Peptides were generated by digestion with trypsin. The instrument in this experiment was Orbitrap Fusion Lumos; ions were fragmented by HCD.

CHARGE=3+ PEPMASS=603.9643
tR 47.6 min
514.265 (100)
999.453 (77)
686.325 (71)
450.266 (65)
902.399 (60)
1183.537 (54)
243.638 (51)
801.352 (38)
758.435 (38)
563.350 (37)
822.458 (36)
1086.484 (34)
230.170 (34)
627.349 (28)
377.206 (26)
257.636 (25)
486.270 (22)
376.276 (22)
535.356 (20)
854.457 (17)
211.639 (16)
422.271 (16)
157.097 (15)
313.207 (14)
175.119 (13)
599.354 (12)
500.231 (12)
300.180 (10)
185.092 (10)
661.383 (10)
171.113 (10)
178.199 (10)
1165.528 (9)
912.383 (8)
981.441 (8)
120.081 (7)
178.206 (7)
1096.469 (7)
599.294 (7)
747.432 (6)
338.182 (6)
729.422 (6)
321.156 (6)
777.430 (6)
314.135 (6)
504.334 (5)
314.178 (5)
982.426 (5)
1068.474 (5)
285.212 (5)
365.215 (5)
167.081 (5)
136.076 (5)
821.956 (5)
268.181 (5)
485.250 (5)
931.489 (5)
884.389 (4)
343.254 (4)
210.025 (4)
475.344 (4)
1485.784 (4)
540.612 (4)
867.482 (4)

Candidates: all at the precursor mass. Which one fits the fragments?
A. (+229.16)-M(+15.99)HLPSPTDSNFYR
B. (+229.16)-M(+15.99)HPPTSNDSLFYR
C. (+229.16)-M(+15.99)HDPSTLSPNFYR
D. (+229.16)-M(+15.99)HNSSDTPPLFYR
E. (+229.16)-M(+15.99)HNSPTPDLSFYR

Best fit: A

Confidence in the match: 99%
Fragment assignments:
ion	m/z
b2	514.27
y8	999.45
y5	686.33
b2-CH4SO	450.27
y7	902.40
y10	1183.54
y6	801.35
b3-CH4SO	563.35
y9	1086.48
whole tag	230.17
b3	627.35
b1	377.21
b2++	257.64
a2	486.27
int. PS-CO	157.10
y1	175.12
a3	599.35
y8++	500.23
int. PS	185.09
y10-H2O	1165.53
y8-H2O	981.44
imm F	120.08
y4	599.29
b5-CH4SO	747.43
y2	338.18
y2-NH3	321.16
int. PTD	314.14
b3++	314.18
y8-NH3	982.43
y9-H2O	1068.47
int. PS-H2O	167.08
imm Y	136.08
y3	485.25
y7-H2O	884.39